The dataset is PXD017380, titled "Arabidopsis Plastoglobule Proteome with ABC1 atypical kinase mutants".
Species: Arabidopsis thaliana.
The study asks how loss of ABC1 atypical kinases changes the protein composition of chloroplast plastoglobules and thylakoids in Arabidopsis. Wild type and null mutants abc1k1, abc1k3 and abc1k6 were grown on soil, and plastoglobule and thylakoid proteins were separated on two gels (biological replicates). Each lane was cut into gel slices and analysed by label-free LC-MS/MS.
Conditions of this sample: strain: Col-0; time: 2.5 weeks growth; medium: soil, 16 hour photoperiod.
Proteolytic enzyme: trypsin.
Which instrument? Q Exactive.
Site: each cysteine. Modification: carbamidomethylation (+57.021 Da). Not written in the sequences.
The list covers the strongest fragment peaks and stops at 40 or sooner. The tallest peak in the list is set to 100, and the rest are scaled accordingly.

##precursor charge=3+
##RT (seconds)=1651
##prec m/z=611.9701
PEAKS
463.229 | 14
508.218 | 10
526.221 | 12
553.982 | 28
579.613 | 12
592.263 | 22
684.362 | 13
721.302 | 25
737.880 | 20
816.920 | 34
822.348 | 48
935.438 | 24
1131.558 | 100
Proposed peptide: NM[+15.9949]VDVKPVITEESNDK
Estimated confidence: high, 90%
Elemental formula: C76H128N20O30S
Monoisotopic mass: 1832.8826 Da
Precursor mass error: +3.2 ppm
Cleavages seen: 5 of 15
Order not shown by the fragments: N1-K6, P7-V8, E12-K16
Fragment annotation: 1131.558 -> y10 | 822.348 -> y7 | 721.302 -> y6 | 935.438 -> y8 | 592.263 -> y5